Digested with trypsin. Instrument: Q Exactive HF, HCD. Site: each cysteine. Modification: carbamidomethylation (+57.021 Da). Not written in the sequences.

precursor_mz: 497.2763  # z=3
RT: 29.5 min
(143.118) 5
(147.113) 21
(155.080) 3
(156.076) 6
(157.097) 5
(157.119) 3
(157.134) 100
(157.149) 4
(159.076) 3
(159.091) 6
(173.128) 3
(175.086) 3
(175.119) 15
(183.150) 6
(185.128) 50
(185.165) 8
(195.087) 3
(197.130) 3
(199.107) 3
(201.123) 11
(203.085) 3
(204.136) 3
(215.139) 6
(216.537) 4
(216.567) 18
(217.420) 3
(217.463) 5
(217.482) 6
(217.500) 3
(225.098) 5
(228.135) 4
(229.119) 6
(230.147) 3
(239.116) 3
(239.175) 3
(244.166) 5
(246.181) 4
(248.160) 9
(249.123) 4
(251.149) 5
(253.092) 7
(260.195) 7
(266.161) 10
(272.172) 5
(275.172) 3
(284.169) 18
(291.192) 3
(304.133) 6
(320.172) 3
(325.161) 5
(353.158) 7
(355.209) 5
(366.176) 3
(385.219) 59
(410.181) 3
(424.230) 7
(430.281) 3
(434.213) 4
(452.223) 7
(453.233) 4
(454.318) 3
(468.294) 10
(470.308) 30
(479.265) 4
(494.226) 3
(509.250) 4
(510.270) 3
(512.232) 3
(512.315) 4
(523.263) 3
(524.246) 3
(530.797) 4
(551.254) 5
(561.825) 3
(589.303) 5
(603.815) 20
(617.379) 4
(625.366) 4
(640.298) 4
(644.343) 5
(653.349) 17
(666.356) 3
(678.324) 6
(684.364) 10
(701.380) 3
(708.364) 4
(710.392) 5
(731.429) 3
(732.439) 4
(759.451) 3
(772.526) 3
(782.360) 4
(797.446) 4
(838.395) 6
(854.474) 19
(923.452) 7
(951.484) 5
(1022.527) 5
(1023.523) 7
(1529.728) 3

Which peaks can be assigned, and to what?
y_1 147.113, y_2 284.169, y_3 355.209, y_4 468.294, y_6 684.364, y_7 797.446, y_8 854.474, y_12^2 603.815, y_13^2 653.349, b_2 185.128, b_11 1022.527, y_2-18 266.161, y_6-18 666.356, y_13-18^2 644.343, y_14-17^2 701.380, a_2 157.134, internal VGA 228.135, internal GASH 353.158

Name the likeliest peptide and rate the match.
ALVGASHGITDLAHK 0.99